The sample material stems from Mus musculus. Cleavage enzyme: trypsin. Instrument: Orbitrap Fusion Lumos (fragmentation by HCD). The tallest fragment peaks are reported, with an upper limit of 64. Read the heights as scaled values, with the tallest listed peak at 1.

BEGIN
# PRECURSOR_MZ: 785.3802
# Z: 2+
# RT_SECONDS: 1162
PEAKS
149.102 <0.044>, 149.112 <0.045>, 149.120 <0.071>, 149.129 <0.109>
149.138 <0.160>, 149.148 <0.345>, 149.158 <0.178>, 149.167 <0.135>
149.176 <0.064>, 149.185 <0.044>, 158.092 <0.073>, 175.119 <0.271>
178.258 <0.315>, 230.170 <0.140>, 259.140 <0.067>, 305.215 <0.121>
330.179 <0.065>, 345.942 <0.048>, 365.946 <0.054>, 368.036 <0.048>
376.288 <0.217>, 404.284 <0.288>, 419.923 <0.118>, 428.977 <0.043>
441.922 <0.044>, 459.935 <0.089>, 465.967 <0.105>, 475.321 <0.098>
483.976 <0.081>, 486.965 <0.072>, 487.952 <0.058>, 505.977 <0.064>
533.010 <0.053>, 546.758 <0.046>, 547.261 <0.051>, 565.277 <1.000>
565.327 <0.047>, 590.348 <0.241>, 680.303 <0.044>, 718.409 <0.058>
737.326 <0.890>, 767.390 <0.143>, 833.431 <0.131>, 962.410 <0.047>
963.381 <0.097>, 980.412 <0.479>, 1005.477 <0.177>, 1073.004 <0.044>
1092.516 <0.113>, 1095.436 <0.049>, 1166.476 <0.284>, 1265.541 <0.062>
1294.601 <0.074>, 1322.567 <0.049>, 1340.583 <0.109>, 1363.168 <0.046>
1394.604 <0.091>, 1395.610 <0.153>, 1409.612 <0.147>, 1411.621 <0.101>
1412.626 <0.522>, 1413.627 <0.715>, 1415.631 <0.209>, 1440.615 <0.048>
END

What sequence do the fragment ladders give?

With m/z 785.3802 and charge 2+, the precursor has a neutral mass of 1568.746 Da.

y series, read from the C-terminus, starting from water plus a proton (19.018):
y1 175.119: +156.101 = R
y? 565.277: +390.158 = a stretch that the mass alone does not identify
y? 680.303: +115.026 = D
y? 737.326: +57.023 = G
y? 980.412: +243.086 = possibly D + Q, or E + N, or G + W (order not shown)
y? 1095.436: +115.024 = D
y? 1166.476: +71.040 = A
Remainder from the last y ion to MH+: 403.28 = V with the terminal +304.21

b series, N-terminal residue first, counted from a proton (1.007):
b1 404.284: +403.277 = V with the terminal +304.21
b2 475.321: +71.037 = A
b3 590.348: +115.027 = D
b4 718.409: +128.061 = Q
b5 833.431: +115.022 = D
b7 1005.477: +172.046 = possibly D + G (order not shown)
b8 1092.516: +87.039 = S
b10 1294.601: +202.085 = possibly A + M, or T + T (order not shown)
From the end of the b ladder to the whole peptide (MH+, less water): 257.14 = possibly R + T (order not shown)

Across the two ladders, b 1294.601 to the complement of y 175.119: 101.04 = T

These singly charged ions give only part of the sequence: (+304.21)-VADQDGDS<202.085>TR.

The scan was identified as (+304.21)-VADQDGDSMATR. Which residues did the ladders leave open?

202.085 = MA (calculated 202.078)
Its calculated mass is 1568.743 Da, and the precursor gives 1568.746.

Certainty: very strong, 99%
Fragment assignments: 158.092 [y1-17]; 175.119 [y1]; 259.140 [y2-17]; 305.215 [whole tag]; 330.179 [y3-17]; 376.288 [a1]; 404.284 [b1]; 475.321 [b2]; 547.261 [y5-18]; 565.277 [y5]; 590.348 [b3]; 680.303 [y6]; 718.409 [b4]; 737.326 [y7]; 833.431 [b5]; 962.410 [y9-18]; 963.381 [y9-17]; 980.412 [y9]; 1005.477 [b7]; 1092.516 [b8]; 1095.436 [y10]; 1166.476 [y11]; 1294.601 [b10]